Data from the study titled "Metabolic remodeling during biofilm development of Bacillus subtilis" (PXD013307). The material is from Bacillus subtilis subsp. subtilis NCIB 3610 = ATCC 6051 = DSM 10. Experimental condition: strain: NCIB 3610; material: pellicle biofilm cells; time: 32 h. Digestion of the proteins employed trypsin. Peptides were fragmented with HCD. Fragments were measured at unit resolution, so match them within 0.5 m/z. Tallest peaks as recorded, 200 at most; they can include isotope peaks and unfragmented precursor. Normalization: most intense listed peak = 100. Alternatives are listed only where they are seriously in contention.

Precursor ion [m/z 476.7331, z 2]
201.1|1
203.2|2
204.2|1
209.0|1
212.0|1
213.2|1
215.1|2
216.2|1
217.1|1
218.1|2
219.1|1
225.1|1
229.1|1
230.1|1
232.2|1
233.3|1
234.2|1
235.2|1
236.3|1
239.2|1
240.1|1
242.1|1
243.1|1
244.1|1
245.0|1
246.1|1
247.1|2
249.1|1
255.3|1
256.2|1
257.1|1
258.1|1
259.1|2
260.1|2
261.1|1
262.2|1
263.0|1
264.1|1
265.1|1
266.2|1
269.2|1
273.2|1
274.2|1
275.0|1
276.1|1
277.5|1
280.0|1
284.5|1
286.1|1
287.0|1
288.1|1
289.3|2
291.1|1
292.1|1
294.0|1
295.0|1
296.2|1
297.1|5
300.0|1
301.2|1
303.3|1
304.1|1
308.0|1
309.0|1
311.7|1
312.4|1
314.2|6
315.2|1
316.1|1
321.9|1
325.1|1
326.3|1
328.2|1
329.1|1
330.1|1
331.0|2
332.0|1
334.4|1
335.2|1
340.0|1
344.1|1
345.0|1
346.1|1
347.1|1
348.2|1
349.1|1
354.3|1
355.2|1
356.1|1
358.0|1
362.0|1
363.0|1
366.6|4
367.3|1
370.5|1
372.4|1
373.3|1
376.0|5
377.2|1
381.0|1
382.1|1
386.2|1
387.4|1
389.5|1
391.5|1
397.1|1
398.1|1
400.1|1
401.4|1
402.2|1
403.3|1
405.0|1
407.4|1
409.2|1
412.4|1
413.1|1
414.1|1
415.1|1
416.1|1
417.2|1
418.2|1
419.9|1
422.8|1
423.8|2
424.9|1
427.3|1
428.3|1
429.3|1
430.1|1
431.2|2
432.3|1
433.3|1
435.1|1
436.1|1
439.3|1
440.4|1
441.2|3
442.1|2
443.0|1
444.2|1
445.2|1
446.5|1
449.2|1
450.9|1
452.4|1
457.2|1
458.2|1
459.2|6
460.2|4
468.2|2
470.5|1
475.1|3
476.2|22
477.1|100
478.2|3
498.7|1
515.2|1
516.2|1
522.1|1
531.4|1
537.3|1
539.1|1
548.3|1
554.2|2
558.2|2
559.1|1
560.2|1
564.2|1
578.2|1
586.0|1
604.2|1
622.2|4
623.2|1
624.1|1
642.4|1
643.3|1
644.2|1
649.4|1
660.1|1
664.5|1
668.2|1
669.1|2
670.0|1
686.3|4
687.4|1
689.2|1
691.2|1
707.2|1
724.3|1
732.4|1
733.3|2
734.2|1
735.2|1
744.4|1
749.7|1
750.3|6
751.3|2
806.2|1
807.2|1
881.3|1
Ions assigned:
y7	750.3
y4	376.0
y6	622.2
y8 2+	441.2
y2	218.1
y7 isotope	751.3
b3	331.0
y5-NH3	458.2
y4 isotope	377.2
y2-NH3	201.1
y6 isotope	623.2
y8	881.3
b8	806.2
Match: AMQM[+15.9949]VSAAK, almost certain, 99%
Calculated mass: 951.4518 Da
Error: -0.1 ppm
Intensity explained: 9%
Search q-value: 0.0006
From protein: ATP synthase gamma chain (atpG, P37810)
Species: Bacillus subtilis